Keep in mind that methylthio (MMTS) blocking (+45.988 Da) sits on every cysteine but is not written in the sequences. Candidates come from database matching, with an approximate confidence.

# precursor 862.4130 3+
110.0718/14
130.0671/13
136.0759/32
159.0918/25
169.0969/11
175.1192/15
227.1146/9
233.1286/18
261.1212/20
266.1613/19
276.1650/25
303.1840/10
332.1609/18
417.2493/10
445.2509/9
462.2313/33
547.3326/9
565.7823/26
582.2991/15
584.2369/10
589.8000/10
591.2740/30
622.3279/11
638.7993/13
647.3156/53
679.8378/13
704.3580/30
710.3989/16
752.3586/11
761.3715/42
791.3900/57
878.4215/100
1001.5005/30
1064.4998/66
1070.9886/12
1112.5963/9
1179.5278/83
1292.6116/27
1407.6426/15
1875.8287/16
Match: YPALHKPENQDIDWSSIEGETR - 0.99
Modifications: none; Elemental formula: C113H169N31O39; Error: -0.9 ppm; Explained intensity: 84%; Taxon: Gallus gallus; Neutral mass: 2584.217 Da; Order taken from the database: Y1-P2, L4-H5, P7-Q10, G19-E20
Ion assignments: {"H immonium": 110.0718, "Y immonium": 136.0759, "W immonium": 159.0918, "internal PA": 169.0969, "y1": 175.1192, "a2": 233.1286, "b2": 261.1212, "internal HK": 266.1613, "y2": 276.1650, "b3": 332.1609, "y4": 462.2313, "internal PALHK": 547.3326, "b5": 582.2991, "b10++": 589.8000, "y5": 591.2740, "b11-NH3++": 638.7993, "b11++": 647.3156, "y6": 704.3580, "b6": 710.3989, "b13-H2O++": 752.3586, "b13++": 761.3715, "y7": 791.3900, "y8": 878.4215, "y9": 1064.4998, "y10": 1179.5278, "y11": 1292.6116, "y12": 1407.6426, "y16": 1875.8287}

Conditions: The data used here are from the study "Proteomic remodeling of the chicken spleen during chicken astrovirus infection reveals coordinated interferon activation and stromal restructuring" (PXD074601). Material from Gallus gallus was analysed. Proteins were proteolysed with trypsin. The instrument was Q Exactive.